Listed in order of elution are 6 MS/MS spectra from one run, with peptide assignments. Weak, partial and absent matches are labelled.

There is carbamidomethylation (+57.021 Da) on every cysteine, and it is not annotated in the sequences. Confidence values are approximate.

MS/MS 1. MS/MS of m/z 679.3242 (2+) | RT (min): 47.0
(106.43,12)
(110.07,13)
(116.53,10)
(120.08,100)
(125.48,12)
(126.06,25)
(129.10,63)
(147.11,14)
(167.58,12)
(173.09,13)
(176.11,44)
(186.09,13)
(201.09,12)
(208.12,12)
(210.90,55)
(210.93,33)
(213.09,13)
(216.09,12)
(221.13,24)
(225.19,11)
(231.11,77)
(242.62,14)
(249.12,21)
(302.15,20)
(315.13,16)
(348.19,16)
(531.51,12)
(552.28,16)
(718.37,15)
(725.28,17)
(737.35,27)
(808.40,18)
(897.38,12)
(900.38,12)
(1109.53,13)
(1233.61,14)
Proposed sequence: FTATEAGQGFSNK - fairly confident, 90%
Modifications: none
Bond coverage: 6 of 12
Precursor neutral mass: 1356.634 Da
Peaks accounted for: imm. F at 120.08, b2-H2O at 231.11, y1-H2O at 129.10, y7 at 737.35, a2 at 221.13, b2 at 249.12, b3-H2O at 302.15, y8 at 808.40, y5 at 552.28, y3 at 348.19, y1 at 147.11, internal TA at 173.09, y11 at 1109.53, internal EA at 201.09

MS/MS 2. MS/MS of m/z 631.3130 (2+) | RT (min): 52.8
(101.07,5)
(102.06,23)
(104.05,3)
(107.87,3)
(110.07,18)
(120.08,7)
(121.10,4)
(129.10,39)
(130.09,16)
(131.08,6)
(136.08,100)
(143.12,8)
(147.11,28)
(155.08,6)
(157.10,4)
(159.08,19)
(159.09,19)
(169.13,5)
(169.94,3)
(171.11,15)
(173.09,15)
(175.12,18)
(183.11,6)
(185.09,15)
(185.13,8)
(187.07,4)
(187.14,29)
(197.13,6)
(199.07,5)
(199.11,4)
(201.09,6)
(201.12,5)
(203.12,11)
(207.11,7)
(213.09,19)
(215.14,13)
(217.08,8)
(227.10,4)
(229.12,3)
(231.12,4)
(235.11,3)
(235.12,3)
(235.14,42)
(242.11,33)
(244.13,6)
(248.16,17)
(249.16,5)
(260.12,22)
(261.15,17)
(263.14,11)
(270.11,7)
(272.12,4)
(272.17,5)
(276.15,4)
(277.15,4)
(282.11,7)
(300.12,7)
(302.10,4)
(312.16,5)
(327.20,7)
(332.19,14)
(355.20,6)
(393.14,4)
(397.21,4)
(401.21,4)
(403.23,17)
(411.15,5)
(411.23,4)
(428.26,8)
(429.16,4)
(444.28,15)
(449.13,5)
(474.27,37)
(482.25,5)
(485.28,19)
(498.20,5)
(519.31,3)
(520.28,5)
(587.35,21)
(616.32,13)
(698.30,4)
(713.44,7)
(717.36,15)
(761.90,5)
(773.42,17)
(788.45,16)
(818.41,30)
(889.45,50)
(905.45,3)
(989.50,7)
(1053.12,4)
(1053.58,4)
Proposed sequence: no peptide assigned
Precursor neutral mass: 1260.611 Da

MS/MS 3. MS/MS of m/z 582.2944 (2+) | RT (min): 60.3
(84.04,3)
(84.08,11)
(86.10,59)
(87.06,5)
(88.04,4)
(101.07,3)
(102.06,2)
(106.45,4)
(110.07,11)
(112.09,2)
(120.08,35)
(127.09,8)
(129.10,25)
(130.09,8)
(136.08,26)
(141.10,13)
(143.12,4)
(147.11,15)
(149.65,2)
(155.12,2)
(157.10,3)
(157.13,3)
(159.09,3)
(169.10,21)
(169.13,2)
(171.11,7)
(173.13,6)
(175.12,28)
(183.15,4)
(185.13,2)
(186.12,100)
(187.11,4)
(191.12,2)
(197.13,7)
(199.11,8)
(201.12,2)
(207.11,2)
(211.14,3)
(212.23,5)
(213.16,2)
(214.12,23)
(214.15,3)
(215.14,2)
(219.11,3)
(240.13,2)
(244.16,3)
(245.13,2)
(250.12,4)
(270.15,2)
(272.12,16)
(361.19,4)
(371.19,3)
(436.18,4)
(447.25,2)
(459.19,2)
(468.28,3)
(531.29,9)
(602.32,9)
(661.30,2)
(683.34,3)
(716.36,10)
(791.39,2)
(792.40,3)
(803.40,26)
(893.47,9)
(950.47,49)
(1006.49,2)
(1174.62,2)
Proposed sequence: NVFSNAGALDR - leaning, 80%
Precursor neutral mass: 1162.574 Da
Peaks accounted for: a2 at 186.12, imm. L/I at 86.10, y9 at 950.47, imm. F at 120.08, y1 at 175.12, y8 at 803.40, b2 at 214.12, y7 at 716.36, y5 at 531.29, y6 at 602.32, a1 at 87.06, b3 at 361.19, imm. D at 88.04, internal AL-CO at 157.13, imm. R-NH3 at 112.09, internal AL at 185.13

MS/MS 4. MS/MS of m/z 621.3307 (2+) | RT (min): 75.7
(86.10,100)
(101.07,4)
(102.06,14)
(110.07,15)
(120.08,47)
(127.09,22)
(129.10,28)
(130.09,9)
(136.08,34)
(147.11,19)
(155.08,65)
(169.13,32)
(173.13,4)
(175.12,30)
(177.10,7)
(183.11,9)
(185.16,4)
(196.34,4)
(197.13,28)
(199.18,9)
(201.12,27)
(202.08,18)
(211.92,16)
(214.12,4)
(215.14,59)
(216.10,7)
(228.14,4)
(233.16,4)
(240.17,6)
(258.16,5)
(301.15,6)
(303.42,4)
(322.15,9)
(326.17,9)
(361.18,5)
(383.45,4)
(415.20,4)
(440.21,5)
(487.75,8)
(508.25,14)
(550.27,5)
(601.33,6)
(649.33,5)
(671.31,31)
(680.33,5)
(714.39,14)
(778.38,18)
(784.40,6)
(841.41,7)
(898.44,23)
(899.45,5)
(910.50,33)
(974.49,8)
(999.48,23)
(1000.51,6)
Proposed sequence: unassigned
Precursor neutral mass: 1240.647 Da
Part of the spectrum fits: ELTGGLYFGER (2+), giving y1 at 175.12, y3 at 361.18, y4 at 508.25, y5 at 671.31, y6 at 784.40, y8 at 898.44, y9 at 999.48

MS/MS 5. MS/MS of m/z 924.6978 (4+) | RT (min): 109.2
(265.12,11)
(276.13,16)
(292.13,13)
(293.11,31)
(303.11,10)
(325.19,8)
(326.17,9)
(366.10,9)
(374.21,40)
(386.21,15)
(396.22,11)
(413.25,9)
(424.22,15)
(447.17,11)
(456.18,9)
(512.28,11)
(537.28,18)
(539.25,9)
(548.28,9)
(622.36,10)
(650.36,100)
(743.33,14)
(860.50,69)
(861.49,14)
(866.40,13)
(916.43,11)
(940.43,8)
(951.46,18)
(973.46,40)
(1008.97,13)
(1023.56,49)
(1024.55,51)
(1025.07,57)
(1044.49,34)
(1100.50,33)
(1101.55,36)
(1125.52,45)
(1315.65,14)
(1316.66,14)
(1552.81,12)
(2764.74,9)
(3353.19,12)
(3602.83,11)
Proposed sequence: unknown
Precursor neutral mass: 3694.762 Da

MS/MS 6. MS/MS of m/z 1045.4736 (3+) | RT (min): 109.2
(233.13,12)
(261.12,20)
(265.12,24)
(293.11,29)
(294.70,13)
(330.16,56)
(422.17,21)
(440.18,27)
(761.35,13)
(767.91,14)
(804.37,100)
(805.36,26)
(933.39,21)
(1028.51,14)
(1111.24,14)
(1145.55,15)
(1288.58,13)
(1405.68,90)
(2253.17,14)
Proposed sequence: unassigned
Precursor neutral mass: 3133.399 Da

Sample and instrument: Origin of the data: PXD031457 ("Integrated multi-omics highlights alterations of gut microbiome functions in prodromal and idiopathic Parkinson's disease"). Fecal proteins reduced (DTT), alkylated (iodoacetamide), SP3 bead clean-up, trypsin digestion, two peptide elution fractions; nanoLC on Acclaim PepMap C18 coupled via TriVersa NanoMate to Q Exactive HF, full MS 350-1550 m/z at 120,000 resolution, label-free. Sample conditions: organism: human gut metagenome; material: feces. Proteins were proteolysed with trypsin. Data were collected on Q Exactive HF.